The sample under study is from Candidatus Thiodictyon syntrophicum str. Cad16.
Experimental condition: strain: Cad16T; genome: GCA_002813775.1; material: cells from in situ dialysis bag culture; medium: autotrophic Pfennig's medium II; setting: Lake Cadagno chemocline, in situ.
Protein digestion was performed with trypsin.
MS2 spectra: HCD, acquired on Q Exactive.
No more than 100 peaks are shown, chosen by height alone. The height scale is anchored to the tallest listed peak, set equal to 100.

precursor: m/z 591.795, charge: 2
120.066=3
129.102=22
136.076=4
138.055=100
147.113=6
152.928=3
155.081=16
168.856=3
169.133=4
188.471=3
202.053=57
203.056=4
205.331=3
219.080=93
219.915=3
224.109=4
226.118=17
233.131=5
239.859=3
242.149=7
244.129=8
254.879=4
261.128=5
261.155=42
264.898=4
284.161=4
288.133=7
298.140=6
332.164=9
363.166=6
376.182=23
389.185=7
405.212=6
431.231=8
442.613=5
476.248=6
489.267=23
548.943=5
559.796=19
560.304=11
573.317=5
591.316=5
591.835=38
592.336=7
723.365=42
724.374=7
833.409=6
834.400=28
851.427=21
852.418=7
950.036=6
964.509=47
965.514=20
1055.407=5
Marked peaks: {"147.11": "y1", "261.16": "y2", "376.18": "y3", "489.27": "y4", "560.30": "y5", "723.37": "y6", "851.43": "y7", "964.51": "y8", "219.08": "b2", "332.16": "b3", "129.10": "y1-H2O", "244.13": "y2-NH3", "833.41": "y7-H2O", "834.40": "y7-NH3", "155.08": "b2-CH4SO", "559.80": "precursor-CH4SO 2+", "233.13": "internal M(+15.99)I-CO", "242.15": "internal IQ", "261.13": "internal M(+15.99)I", "363.17": "internal QYA", "389.19": "internal M(+15.99)IQ", "405.21": "internal IQY", "476.25": "internal IQYA", "136.08": "imm(Y)", "724.37": "y6 M+1", "965.51": "y8 M+1"}
Candidate: AM(+15.99)IQYALDNK
Confidence: 99%
Share of listed intensity explained: 60%
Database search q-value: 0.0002
Taxon: Candidatus Thiodictyon
Observed mass: 1181.575 Da